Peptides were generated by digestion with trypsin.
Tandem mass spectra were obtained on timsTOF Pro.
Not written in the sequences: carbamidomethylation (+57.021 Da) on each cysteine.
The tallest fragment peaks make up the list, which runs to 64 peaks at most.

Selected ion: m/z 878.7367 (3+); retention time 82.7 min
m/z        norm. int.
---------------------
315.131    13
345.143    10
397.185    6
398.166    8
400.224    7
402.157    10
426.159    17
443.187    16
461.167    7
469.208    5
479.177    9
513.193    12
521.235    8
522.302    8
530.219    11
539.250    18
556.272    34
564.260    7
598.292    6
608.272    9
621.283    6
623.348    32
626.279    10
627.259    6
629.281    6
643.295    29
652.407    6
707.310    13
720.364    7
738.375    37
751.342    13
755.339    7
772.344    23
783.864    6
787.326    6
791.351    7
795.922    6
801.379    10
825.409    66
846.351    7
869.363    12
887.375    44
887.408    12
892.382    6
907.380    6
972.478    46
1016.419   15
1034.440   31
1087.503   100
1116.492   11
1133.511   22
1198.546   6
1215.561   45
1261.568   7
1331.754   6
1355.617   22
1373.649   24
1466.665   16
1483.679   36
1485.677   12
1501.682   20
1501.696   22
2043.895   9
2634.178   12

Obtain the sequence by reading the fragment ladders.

For the precursor at m/z 878.7367 in charge state 3+, the neutral mass is 2633.188 Da.

y ions in order from the C-terminus, measured from water plus a proton (19.018):
y(n) 522.302: +503.284 = an unresolved gap
y(n) 623.348: +101.046 = T
y(n) 738.375: +115.027 = D
y(n) 825.409: +87.034 = S
y(n) 972.478: +147.069 = F
y(n) 1087.503: +115.025 = D
y(n) 1215.561: +128.058 = Q
y(n) 1501.696: +286.135 = an unresolved gap
From: last y ion; to: whole peptide (MH+); difference: 1132.50 = an unresolved gap

The b ladder begins at 1.007 (a proton) and is read from the N-terminus:
b(n) 315.131: +314.124 = maybe Q + W; order not shown
b(n) 443.187: +128.056 = Q
b(n) 556.272: +113.085 = L/I
b(n) 643.295: +87.023 = S
b(n) 772.344: +129.049 = E
b(n) 887.375: +115.031 = D
b(n) 1034.440: +147.065 = F
b(n) 1133.511: +99.071 = V
b(n) 1261.568: +128.057 = Q

Given the precursor mass, the b ion at 1261.568 and the y ion at 1215.561 break bonds that are 158.07 apart: maybe A + S, or G + T; order not shown

The steps fix (314.124 Da)QLSEDFVQ(158.07 Da)QDFSDT(503.284 Da), where a mass stands for residues that they leave open. I and L are not distinguished.

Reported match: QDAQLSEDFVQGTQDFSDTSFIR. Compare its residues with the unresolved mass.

314.124: QDA, 314.123 by calculation
158.07: GT, 158.069 by calculation
503.284: SFIR, 503.286 by calculation
The whole peptide comes to 2633.188 Da, against 2633.188 measured.

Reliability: high
Peak assignments: 522.302 = y4+, 623.348 = y5+, 738.375 = y6+, 825.409 = y7+, 972.478 = y8+, 1087.503 = y9+, 1215.561 = y10+, 1501.696 = y13+, 751.342 = y13++, 315.131 = b3+, 443.187 = b4+, 556.272 = b5+, 643.295 = b6+, 772.344 = b7+, 887.375 = b8+, 1034.440 = b9+, 1133.511 = b10+, 1261.568 = b11+, 720.364 = y6-H2O+, 1198.546 = y10-NH3+, 1355.617 = y12-H2O+, 1483.679 = y13-H2O+, 426.159 = b4-NH3+, 539.250 = b5-NH3+, 626.279 = b6-NH3+, 869.363 = b8-H2O+, 1016.419 = b9-H2O+, 1116.492 = b10-NH3+, 2634.178 = parent+, 345.143 = internal-TQD, 479.177 = internal-SEDF